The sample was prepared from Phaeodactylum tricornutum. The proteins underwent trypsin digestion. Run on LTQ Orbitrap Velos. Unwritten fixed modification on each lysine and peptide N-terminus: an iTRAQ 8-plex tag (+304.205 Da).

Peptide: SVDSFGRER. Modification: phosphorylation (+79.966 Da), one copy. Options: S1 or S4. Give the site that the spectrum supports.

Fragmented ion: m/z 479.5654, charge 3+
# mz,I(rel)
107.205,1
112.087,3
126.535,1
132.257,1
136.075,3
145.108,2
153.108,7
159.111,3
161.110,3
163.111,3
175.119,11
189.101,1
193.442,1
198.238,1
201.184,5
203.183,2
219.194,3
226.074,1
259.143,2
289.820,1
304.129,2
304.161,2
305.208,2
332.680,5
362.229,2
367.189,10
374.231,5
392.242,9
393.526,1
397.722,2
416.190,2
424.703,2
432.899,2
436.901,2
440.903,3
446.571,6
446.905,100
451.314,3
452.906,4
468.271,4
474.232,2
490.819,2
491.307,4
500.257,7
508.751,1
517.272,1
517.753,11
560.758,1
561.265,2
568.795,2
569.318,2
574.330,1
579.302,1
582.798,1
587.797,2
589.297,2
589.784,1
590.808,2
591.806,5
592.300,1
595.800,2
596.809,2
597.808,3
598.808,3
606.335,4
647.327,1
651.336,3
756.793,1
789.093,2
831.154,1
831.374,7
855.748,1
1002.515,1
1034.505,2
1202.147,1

It sits on S4: SVDS[Phospho]FGRER. Putting the modification on S4 matches b1 at 392.242, b2 at 491.307 and b3 at 606.335; putting it on S1 does not.

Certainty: secure
Annotation: imm. R-NH3 at 112.087, y1 at 175.119, y4²⁺ at 259.143, y2 at 304.161, cleaved tag at 305.208, y5²⁺ at 332.680, y6-H3PO4²⁺ at 367.189, b1 at 392.242, y7-H3PO4²⁺ at 424.703, precursor-H3PO4³⁺ at 446.905, y8-H3PO4²⁺ at 474.232, b2 at 491.307, y4-NH3 at 500.257, y4 at 517.272, b8-H3PO4²⁺ at 582.798, b3 at 606.335, y5-NH3 at 647.327